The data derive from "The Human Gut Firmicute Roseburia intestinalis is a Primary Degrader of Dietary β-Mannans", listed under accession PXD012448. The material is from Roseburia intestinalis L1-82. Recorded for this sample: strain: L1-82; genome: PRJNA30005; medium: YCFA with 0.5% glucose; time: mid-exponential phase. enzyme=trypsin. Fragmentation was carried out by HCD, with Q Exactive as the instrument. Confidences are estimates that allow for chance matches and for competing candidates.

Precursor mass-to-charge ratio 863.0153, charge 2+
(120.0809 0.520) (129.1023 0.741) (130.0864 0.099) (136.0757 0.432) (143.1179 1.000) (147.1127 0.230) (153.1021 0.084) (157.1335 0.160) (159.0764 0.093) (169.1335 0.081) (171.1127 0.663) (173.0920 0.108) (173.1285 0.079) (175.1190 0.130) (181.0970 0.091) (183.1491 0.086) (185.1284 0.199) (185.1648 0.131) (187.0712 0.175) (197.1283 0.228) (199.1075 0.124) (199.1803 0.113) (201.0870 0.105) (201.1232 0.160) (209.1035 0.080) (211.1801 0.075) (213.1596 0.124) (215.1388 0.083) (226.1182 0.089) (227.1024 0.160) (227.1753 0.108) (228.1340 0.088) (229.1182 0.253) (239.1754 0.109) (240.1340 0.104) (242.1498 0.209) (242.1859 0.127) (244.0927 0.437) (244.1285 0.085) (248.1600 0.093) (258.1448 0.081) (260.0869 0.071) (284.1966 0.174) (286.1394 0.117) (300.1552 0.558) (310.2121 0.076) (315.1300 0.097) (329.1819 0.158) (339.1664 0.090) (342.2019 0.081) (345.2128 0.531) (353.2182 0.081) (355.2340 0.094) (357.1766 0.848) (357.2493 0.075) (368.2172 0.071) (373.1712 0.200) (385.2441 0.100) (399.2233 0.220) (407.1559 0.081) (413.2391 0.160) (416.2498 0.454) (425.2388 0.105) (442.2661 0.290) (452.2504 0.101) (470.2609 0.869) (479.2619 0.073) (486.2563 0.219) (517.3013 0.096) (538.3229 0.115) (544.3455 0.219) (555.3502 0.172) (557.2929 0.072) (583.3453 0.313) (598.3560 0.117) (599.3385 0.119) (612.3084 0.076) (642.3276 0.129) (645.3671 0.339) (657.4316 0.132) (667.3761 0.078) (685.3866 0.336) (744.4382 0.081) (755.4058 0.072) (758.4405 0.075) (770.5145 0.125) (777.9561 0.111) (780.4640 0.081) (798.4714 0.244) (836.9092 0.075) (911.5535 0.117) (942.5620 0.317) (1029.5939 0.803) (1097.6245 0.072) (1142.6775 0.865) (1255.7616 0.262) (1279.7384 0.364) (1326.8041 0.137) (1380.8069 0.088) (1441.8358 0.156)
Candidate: GIIDAILSGDILKAPTK
ID confidence: 99%
PTMs: none
Mass error: +4.4 ppm
Matched intensity: 52%
Protein: Phosphoenolpyruvate carboxykinase (ATP) (pckA, C7GDF5)
Residues: 451-467
Organism: Roseburia intestinalis
Stretches of unproven order: G1-I2, G9-D10
Annotation:
- 147.1127: y1
- 248.1600: y2
- 345.2128: y3
- 416.2498: y4
- 544.3455: y5
- 657.4316: y6
- 770.5145: y7
- 942.5620: y9
- 1029.5939: y10
- 1142.6775: y11
- 1255.7616: y12
- 1326.8041: y13
- 1441.8358: y14
- 777.9561: y15^2+
- 171.1127: b2
- 284.1966: b3
- 399.2233: b4
- 470.2609: b5
- 583.3453: b6
- 1380.8069: b14
- 129.1023: y1-18
- 130.0864: y1-17
- 153.1021: b2-18
- 452.2504: b5-18
- 143.1179: a2
- 442.2661: a5
- 555.3502: a6
- 240.1340: int(LSG-18)
- 258.1448: int(LSG)
- 260.0869: int(SGD)
- 286.1394: int(GDI)
- 300.1552: int(IDA)
- 342.2019: int(IID)
- 373.1712: int(LSGD)
- 385.2441: int(AILS)
- 413.2391: int(IIDA)